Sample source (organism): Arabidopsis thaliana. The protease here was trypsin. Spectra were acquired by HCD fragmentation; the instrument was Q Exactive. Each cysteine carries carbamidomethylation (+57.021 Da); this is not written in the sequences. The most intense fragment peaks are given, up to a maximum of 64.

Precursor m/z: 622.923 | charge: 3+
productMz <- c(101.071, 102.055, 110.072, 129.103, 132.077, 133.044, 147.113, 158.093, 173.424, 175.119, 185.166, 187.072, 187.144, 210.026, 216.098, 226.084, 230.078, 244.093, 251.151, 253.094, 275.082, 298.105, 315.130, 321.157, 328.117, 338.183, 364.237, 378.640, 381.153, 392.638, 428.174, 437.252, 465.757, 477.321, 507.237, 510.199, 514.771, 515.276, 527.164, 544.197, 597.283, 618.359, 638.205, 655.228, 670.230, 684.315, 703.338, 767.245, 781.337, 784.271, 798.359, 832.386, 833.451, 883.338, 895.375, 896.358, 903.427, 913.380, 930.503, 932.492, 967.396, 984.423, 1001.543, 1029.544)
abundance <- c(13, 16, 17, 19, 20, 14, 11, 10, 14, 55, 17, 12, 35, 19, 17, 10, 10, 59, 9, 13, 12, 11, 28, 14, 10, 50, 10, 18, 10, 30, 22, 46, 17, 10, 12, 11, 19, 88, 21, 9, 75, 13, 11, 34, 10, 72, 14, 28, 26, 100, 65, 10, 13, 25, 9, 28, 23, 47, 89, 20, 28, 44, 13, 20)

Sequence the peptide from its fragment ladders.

Neutral mass 1865.747 Da (precursor m/z 622.923, 3+).

We read the y series from the C-terminus, starting from water plus a proton (19.018):
y1 175.119: +156.101 = R
y2 338.183: +163.064 = Y
y3 437.252: +99.069 = V
y4 597.283: +160.031 = C(+57.02)
y5 684.315: +87.032 = S
y6 798.359: +114.044 = N
y7 913.380: +115.021 = D
y8 984.423: +71.043 = A
Whole peptide (MH+) minus the last y ion: 882.33 = an open gap

The b-ion series, read from the N-terminus, with a start of 1.007 (one proton):
b2 275.082: +274.075 = tentatively C(+57.02) + N, order unknown
b4 527.164: +252.082 = tentatively D + H, order unknown
b5 655.228: +128.064 = Q
b6 784.271: +129.043 = E
b7 883.338: +99.067 = V

These singly charged ions give only part of the sequence: [274.075 Da][252.082 Da]QEVADNSCVYR.

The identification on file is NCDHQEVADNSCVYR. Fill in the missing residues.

274.075: NC(cam), 274.074 by calculation
252.082: DH, 252.086 by calculation
Calculated mass 1865.742 Da; observed 1865.747 Da.

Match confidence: secure, 99%
Annotation: [(784.27, "b6"), (597.28, "y4"), (684.32, "y5"), (798.36, "y6"), (175.12, "y1"), (338.18, "y2"), (913.38, "y7"), (437.25, "y3"), (984.42, "y8"), (655.23, "b5"), (392.64, "b6^2+"), (896.36, "y7-NH3"), (967.40, "y8-NH3"), (767.25, "b6-NH3"), (781.34, "y6-NH3"), (883.34, "b7"), (527.16, "b4"), (110.07, "H immonium"), (102.06, "E immonium"), (321.16, "y2-NH3"), (133.04, "C(cam) immonium"), (101.07, "Q immonium"), (253.09, "int DH"), (275.08, "b2"), (187.07, "int AD"), (638.21, "b5-NH3"), (510.20, "int DHQE"), (158.09, "y1-NH3"), (230.08, "int DN"), (381.15, "int DHQ"), (328.12, "b5^2+"), (895.38, "y7-H2O")]